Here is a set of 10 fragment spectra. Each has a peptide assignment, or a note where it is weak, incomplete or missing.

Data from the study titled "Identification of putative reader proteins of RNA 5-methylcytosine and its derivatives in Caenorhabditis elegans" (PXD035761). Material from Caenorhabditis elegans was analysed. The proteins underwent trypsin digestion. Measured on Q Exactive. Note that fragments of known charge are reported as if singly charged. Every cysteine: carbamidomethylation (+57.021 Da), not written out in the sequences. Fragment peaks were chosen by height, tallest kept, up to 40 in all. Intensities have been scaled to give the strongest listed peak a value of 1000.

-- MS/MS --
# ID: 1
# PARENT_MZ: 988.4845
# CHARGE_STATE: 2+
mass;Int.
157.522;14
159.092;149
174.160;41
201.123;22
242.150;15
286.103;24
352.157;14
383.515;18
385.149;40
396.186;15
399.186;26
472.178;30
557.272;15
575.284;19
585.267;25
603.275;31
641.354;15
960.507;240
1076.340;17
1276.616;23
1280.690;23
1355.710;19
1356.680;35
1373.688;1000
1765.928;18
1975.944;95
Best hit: WSESLPGSTAPSATEISQK (toss-up)
Peak labels:
960.51 → y9
1276.62 → y13
1373.69 → y14 +P
603.28 → b5
1356.68 → y14-NH3
385.15 → b3-H2O
472.18 → b4-H2O
585.27 → b5-H2O
575.28 → a5
201.12 → int SL
159.09 → imm W

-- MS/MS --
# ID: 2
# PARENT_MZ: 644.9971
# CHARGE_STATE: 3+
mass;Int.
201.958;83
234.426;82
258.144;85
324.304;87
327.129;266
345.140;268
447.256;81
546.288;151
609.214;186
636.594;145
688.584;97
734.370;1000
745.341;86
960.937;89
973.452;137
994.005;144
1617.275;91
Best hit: ESQISAEIDLLSTGNVEK (very likely)
Peak labels:
546.29 → y5
734.37 → y7 +ST
345.14 → b3 +ESQ
745.34 → b7
973.45 → b9 +ID
258.14 → y2-H2O
327.13 → b3-H2O

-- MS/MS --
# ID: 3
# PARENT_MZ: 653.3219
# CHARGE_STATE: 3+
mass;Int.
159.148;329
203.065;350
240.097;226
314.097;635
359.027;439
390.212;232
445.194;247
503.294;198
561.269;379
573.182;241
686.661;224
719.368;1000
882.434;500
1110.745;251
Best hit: [Acetyl]-SSDLYANAVLYSEISQR (very likely)
Peak labels:
390.21 → y3 +SQR
503.29 → y4 +I
719.37 → y6 +SE
882.43 → y7 +Y
445.19 → b4
314.10 → b3-H2O
203.07 → int SD

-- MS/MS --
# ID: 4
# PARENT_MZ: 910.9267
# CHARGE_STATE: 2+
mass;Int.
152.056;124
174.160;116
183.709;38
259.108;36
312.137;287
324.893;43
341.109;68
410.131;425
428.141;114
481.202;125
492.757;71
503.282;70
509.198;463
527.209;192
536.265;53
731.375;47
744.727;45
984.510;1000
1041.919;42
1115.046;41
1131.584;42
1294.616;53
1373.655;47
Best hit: [Gln->pyro-Glu]-QNDSVYFPGVNNPSTAK (very likely)
Peak labels:
503.28 → y5
984.51 → y10
492.76 → y10++
1131.58 → y11 +F
341.11 → b3 +[Gln->pyro-Glu]-QND
428.14 → b4 +S
527.21 → b5 +V
410.13 → b4-H2O
509.20 → b5-H2O

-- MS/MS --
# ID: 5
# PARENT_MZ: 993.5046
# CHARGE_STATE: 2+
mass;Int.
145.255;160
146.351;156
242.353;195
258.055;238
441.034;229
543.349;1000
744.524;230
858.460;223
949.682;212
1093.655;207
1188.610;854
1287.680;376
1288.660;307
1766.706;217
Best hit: EAVGDNLVACVWEPSIVK (toss-up)
Peak labels:
543.35 → y5
858.46 → y7 +WE
1188.61 → y10 +ACV
1287.68 → y11 +V

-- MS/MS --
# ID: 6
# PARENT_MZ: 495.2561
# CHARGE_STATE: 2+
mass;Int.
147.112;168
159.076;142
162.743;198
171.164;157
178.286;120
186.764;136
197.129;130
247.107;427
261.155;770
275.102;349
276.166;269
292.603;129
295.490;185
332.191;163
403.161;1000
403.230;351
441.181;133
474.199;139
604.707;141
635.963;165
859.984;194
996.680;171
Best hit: [Gln->pyro-Glu]-QYQALAANK (near certain)
Peak labels:
147.11 → y1 +K
261.16 → y2 +N
332.19 → y3 +A
403.23 → y4 +A
275.10 → b2 +[Gln->pyro-Glu]-QY
403.16 → b3 +Q
474.20 → b4 +A
247.11 → a2

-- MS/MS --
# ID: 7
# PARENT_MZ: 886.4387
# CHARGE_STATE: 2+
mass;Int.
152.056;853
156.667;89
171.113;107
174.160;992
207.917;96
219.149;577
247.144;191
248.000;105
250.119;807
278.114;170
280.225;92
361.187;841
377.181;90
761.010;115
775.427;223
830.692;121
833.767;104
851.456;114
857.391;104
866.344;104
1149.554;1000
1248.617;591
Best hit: FVNYVNEMGQTGATLK (very likely)
Peak labels:
775.43 → y8
1149.55 → y11 +NEM
1248.62 → y12 +V
247.14 → b2 +FV
361.19 → b3 +N
219.15 → a2
250.12 → int NY-CO
278.11 → int NY
377.18 → int VNY

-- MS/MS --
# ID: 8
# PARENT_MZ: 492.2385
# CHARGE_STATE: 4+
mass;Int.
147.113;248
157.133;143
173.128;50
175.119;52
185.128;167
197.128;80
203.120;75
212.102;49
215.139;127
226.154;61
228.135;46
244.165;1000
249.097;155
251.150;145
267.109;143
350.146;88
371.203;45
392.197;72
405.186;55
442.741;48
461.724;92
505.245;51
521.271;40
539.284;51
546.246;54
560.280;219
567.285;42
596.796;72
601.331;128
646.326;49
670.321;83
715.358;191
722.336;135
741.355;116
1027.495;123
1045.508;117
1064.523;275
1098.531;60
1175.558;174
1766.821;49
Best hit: EHTLLAHENAQTFDDPK (very likely)
Peak labels:
147.11 → y1 +K
244.17 → y2 +P
722.34 → y6
567.29 → y15+++
267.11 → b2 +EH
1045.51 → b9
226.15 → y2-H2O
249.10 → b2-H2O
350.15 → b3-H2O
1027.50 → b9-H2O
1098.53 → b10-H2O
157.13 → int LA-CO
185.13 → int LA
197.13 → int TL-H2O
215.14 → int TL

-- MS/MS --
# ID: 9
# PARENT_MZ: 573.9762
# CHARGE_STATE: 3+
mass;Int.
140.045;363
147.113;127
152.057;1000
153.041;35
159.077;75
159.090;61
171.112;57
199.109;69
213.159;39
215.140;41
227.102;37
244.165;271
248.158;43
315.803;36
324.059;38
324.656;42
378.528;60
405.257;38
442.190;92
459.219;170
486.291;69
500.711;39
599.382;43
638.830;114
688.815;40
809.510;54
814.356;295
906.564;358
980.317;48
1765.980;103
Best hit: KSENPEEPPLILEPK (near certain)
Peak labels:
147.11 → y1 +K
244.17 → y2 +P
486.29 → y4 +LE
809.51 → y7 +PLI
405.26 → y7++
906.56 → y8 +P
459.22 → b4
814.36 → b7 +PEE
199.11 → b2-NH3
442.19 → b4-NH3
227.10 → int PE

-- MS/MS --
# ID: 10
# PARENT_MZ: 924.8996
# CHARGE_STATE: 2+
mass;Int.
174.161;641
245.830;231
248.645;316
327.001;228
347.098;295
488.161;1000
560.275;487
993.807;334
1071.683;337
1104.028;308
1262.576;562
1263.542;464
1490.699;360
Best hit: [Acetyl]-SDNEVEMEDVVANAER (very likely)
Peak labels:
560.28 → y5
1262.58 → y11
1490.70 → y13 +EV
488.16 → b4